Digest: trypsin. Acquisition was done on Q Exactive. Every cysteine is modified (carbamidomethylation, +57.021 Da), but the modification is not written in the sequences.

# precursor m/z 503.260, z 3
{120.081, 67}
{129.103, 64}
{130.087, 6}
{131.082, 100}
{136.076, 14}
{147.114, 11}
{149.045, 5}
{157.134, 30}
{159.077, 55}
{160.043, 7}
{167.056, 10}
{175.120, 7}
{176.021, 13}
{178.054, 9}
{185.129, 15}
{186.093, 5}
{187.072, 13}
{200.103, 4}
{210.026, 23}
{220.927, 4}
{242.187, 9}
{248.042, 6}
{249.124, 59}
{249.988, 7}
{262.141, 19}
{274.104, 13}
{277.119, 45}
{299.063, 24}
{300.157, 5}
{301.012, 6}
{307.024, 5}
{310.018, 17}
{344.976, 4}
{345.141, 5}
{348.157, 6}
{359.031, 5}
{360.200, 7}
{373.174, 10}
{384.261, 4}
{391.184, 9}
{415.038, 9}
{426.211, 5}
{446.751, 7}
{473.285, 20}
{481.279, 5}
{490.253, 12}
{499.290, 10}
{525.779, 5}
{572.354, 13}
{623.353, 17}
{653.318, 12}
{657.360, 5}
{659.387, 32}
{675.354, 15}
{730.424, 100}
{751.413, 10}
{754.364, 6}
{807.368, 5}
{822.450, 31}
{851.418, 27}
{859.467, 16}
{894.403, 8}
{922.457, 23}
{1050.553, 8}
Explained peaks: y(1)-H2O (129.103), y(1)-NH3 (130.087), a(2) (131.082), imm Y (136.076), y(1) (147.114), b(2) (159.077), y(2) (262.141), b(3) (274.104), internal DAL (300.157), b(4) (345.141), y(3)-H2O (373.174), internal ALKA (384.261), y(3) (391.184), y(7)++ (426.211), y(4) (490.253), y(9)++ (525.779), y(5) (653.318), b(7) (657.360), y(12)++ (675.354), y(6) (754.364), y(7) (851.418), y(8) (922.457), y(9) (1050.553)
Rank 1: SADALKAPTYVEDK (very high)
Mods: none | Calculated monoisotopic mass: 1506.7566 Da | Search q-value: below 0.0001 | Residues whose order the peaks leave open: S1-A2